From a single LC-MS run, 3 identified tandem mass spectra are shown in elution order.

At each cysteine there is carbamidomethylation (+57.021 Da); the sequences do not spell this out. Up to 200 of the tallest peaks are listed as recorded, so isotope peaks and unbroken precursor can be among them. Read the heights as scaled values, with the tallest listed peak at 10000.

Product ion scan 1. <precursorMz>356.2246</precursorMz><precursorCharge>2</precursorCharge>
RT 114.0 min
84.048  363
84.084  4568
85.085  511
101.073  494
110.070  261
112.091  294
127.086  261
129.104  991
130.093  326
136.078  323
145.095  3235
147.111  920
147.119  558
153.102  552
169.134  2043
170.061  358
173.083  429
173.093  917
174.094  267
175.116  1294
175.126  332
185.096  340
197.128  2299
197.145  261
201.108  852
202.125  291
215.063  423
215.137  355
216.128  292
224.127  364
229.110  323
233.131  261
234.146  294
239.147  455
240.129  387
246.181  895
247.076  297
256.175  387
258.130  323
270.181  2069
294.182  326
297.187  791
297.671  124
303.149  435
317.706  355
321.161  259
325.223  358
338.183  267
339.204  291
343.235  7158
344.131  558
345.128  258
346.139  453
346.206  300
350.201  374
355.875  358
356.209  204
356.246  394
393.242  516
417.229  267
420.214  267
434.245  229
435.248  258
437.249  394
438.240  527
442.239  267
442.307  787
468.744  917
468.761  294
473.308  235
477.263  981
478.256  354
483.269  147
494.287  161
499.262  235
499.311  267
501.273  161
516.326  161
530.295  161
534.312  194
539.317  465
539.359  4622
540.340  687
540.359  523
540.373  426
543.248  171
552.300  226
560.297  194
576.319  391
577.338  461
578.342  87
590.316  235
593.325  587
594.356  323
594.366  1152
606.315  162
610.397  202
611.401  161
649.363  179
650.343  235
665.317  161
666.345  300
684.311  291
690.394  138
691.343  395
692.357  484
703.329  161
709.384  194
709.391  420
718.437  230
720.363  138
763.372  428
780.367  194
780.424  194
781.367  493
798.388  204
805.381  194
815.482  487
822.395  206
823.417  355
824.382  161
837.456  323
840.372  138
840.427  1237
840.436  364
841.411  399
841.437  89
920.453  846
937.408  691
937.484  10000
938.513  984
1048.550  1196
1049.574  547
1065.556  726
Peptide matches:
1. TAPVPVK	99%
Chemical formula: C33H58N8O9
Labelled peaks: 147.111 (y(1)), 246.181 (y(2)), 343.235 (y(3)), 442.307 (y(4)), 539.359 (y(5)), 270.181 (y(5)(2+)), 610.397 (y(6)), 173.093 (b(2)), 129.104 (y(1)-H2O), 325.223 (y(3)-H2O), 297.187 (y(6)-NH3(2+)), 145.095 (a(2)), 294.182 (int. PVP), 84.084 (K-NH3 immonium), 174.094 (b(2) iso1), 540.359 (y(5) iso1), 611.401 (y(6) iso1)

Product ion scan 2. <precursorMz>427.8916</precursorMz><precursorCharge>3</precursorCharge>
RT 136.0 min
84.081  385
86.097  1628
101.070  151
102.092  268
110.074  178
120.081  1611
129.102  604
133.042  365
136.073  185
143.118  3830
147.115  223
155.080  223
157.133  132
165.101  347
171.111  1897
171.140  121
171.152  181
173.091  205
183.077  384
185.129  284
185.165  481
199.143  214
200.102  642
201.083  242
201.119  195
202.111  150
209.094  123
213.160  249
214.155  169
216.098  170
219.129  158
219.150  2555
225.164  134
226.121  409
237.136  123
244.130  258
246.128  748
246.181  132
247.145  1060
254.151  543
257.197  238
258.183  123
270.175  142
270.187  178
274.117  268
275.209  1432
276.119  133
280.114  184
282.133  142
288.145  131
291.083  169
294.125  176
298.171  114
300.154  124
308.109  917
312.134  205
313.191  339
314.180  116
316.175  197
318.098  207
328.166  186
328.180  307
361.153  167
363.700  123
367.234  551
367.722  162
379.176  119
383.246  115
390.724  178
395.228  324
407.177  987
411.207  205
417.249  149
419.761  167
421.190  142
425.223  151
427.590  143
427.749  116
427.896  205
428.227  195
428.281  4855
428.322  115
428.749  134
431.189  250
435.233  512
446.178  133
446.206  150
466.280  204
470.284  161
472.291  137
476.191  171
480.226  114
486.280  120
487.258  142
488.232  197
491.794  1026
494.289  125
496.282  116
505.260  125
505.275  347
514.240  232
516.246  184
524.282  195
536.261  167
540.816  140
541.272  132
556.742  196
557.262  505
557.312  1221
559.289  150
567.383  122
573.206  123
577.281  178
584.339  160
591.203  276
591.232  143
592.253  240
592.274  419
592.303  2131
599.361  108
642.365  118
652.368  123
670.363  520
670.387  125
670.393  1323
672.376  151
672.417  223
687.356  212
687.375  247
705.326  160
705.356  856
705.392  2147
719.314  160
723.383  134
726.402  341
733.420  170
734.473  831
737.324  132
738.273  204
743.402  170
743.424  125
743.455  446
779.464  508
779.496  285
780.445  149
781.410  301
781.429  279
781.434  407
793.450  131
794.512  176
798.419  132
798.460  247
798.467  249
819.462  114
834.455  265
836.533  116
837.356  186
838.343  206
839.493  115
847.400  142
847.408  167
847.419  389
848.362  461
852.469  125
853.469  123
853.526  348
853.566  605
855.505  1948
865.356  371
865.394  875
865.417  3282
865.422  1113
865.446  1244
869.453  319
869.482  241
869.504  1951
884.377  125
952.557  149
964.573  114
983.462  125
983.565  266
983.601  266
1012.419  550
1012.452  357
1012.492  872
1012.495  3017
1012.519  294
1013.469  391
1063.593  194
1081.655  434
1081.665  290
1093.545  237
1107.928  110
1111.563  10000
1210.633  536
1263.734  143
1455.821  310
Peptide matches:
1. AVVFCLSDDKK	99%
Chemical formula: C56H92N14O18S
Labelled peaks: 147.115 (y(1)), 275.209 (y(2)), 505.275 (y(4)), 592.303 (y(5)), 705.392 (y(6)), 865.417 (y(7)), 1012.492 (y(8)), 1111.563 (y(9)), 1210.633 (y(10)), 171.111 (b(2)), 270.187 (b(3)), 417.249 (b(4)), 577.281 (b(5)), 129.102 (y(1)-H2O), 257.197 (y(2)-H2O), 258.183 (y(2)-NH3), 487.258 (y(4)-H2O), 244.130 (y(4)-H2O(2+)), 288.145 (y(5)-NH3(2+)), 687.375 (y(6)-H2O), 847.419 (y(7)-H2O), 1093.545 (y(9)-H2O), 559.289 (b(5)-H2O), 672.376 (b(6)-H2O), 143.118 (a(2)), 427.896 (p(3+)), 171.152 (int. VV-CO), 199.143 (int. VV), 219.150 (int. VF-CO), 247.145 (int. VF), 280.114 (int. FC-CO), 308.109 (int. FC), 318.098 (int. SDD), 407.177 (int. VFC), 421.190 (int. FCL), 431.189 (int. LSDD), 476.191 (int. CLSD), 84.081 (K-NH3 immonium), 86.097 (L/I immonium), 120.081 (F immonium), 133.042 (C(cam) immonium), 428.227 (p(3+) iso1)

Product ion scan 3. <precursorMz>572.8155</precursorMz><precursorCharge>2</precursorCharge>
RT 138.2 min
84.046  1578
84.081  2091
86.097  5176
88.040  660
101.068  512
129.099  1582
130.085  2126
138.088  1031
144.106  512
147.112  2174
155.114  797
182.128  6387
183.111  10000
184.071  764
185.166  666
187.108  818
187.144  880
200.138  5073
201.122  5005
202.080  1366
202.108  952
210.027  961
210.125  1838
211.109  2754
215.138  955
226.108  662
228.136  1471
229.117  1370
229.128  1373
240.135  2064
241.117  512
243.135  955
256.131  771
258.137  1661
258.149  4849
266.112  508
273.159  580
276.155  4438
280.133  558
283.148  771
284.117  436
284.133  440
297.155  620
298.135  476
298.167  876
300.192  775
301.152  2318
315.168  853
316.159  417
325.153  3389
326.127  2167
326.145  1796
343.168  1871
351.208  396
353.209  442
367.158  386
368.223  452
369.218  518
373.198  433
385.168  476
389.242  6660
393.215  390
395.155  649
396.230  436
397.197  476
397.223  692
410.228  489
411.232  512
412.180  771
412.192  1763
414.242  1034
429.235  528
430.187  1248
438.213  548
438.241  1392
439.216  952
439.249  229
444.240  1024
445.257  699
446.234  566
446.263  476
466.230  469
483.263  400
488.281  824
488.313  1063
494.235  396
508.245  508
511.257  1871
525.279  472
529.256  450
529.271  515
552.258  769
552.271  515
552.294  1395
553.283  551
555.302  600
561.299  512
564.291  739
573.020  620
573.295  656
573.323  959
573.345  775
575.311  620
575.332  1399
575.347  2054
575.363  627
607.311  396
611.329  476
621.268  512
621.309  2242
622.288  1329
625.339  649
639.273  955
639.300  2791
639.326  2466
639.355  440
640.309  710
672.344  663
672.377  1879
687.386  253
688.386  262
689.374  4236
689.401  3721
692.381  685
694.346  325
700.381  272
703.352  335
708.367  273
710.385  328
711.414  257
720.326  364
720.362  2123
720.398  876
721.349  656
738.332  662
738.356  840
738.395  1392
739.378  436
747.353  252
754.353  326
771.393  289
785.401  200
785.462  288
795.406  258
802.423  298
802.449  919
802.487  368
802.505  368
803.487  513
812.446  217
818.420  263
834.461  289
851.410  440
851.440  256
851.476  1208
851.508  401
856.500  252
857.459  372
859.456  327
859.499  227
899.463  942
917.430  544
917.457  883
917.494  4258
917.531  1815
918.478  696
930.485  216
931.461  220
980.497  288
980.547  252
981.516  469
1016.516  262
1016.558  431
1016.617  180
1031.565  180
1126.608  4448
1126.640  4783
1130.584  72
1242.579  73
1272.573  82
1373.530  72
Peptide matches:
1. QVDLNSVLEK	99%
Chemical formula: C49H85N13O18
Labelled peaks: 147.112 (y(1)), 276.155 (y(2)), 389.242 (y(3)), 488.313 (y(4)), 575.347 (y(5)), 689.374 (y(6)), 802.449 (y(7)), 917.494 (y(8)), 1016.558 (y(9)), 228.136 (b(2)), 343.168 (b(3)), 130.085 (y(1)-NH3), 258.149 (y(2)-H2O), 672.344 (y(6)-NH3), 785.462 (y(7)-NH3), 393.215 (y(7)-NH3(2+)), 899.463 (y(8)-H2O), 210.125 (b(2)-H2O), 211.109 (b(2)-NH3), 325.153 (b(3)-H2O), 326.127 (b(3)-NH3), 438.241 (b(4)-H2O), 439.216 (b(4)-NH3), 552.294 (b(5)-H2O), 553.283 (b(5)-NH3), 639.300 (b(6)-H2O), 738.395 (b(7)-H2O), 739.378 (b(7)-NH3), 851.476 (b(8)-H2O), 980.497 (b(9)-H2O), 981.516 (b(9)-NH3), 101.068 (a(1)), 200.138 (a(2)), 315.168 (a(3)), 564.291 (p-NH3(2+)), 184.071 (int. NS-H2O), 187.108 (int. SV), 201.122 (int. DL-CO), 202.080 (int. NS), 215.138 (int. LE-CO), 229.117 (int. DL), 243.135 (int. LE), 300.192 (int. SVL), 301.152 (int. NSV), 414.242 (int. LNSV), 429.235 (int. SVLE), 84.046 (E-H2O immonium), 84.081 (K-NH3 immonium), 86.097 (L/I immonium), 88.040 (D immonium), 439.249 (b(4)-H2O iso1), 640.309 (b(6)-H2O iso1)

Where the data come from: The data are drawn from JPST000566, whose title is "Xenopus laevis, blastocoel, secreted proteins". The origin of the sample is Xenopus laevis. Proteome analysis of blastocoel fluid from Xenopus laevis embryos to identify secreted proteins, using sensitive nanoLC-MS/MS with miniaturized spray columns. NanoLC-MS/MS with miniaturized spray columns on Orbitrap Fusion Lumos, TripleTOF 5600 or Q Exactive. The digesting enzyme was trypsin.